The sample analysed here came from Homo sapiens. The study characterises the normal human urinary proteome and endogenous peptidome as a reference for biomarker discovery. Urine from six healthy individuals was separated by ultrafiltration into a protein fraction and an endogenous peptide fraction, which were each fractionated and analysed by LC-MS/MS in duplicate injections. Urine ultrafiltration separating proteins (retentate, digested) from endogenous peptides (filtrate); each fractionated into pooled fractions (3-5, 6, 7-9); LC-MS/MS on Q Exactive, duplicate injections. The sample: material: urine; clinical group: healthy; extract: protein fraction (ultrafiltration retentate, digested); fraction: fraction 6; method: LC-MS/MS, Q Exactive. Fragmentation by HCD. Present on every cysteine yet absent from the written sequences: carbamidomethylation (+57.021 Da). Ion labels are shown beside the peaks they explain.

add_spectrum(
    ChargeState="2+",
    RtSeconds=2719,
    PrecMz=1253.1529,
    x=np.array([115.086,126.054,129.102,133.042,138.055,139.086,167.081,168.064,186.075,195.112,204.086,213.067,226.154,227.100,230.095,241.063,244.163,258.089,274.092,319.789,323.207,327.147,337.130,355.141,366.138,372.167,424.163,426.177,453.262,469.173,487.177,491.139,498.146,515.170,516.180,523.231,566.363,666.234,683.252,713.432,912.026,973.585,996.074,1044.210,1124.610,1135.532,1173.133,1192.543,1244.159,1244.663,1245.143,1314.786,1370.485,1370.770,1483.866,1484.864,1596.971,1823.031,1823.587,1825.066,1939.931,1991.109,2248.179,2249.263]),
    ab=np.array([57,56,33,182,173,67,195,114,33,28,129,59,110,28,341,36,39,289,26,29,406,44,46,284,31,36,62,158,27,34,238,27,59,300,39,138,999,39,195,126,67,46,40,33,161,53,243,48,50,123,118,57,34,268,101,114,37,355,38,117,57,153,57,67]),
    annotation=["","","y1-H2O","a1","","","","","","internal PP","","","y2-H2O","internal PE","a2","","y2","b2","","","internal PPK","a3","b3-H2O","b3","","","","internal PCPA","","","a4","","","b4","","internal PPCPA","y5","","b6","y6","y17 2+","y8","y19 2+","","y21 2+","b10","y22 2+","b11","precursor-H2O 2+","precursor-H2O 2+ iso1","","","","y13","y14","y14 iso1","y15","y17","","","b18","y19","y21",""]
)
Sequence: CPPCPAPELLGGPSVFLFPPKPK, confident
Elemental formula: C118H181N27O29S2 | Error: -1.9 ppm | Explained intensity: 77% | Bonds covered: 13 of 22 | Measured neutral mass: 2504.291 Da | Stretches of unproven order: P5-A6, P7-E8, G12-V15, F16-L17, P19-K21, P22-K23